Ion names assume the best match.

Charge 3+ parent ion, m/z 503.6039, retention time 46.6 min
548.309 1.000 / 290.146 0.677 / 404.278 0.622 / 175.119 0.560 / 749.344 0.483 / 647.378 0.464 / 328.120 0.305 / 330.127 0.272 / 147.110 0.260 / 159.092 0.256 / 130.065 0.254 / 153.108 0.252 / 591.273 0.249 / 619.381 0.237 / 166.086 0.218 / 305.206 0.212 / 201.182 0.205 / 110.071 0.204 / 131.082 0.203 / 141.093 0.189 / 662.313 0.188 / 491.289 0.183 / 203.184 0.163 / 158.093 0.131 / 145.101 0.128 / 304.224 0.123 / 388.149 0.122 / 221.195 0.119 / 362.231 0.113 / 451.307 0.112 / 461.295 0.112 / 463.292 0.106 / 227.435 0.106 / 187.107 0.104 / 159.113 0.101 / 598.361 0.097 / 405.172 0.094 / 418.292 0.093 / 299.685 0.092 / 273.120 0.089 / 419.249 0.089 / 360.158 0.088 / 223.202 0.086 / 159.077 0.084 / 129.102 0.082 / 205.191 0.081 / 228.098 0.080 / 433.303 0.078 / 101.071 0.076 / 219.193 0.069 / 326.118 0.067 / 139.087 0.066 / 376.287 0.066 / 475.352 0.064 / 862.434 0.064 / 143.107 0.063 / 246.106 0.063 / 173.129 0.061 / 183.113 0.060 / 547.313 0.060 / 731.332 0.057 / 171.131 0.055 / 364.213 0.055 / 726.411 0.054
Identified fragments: [(131.08, "internal SA-CO"), (158.09, "y1-NH3"), (159.08, "internal SA"), (159.09, "Imm-W"), (159.11, "internal SV-CO"), (175.12, "y1"), (187.11, "internal SV"), (228.10, "internal SAS-H2O"), (246.11, "internal SAS"), (273.12, "y2-NH3"), (290.15, "y2"), (330.13, "internal VDD"), (388.15, "y3-NH3"), (405.17, "y3"), (463.29, "a1"), (491.29, "b1"), (548.31, "b2"), (591.27, "y5"), (619.38, "a3"), (647.38, "b3"), (662.31, "y6"), (731.33, "y7-H2O"), (749.34, "y7"), (862.43, "y8")]
Best match: (+304.21)-WGVISASVDDR
Match probability: 99%
Modified residues: an iTRAQ 8-plex tag on the N-terminus
Theoretical neutral mass: 1507.7938 Da
Share of listed intensity explained: 53%
Bond coverage: 9 of 10
Measured neutral mass: 1507.790 Da
Order not shown by the fragments: S7-V8

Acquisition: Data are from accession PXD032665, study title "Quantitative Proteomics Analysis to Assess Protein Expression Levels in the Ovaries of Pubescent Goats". The sample was prepared from Capra hircus. Proteolysis was carried out with trypsin. Instrument used: Q Exactive HF.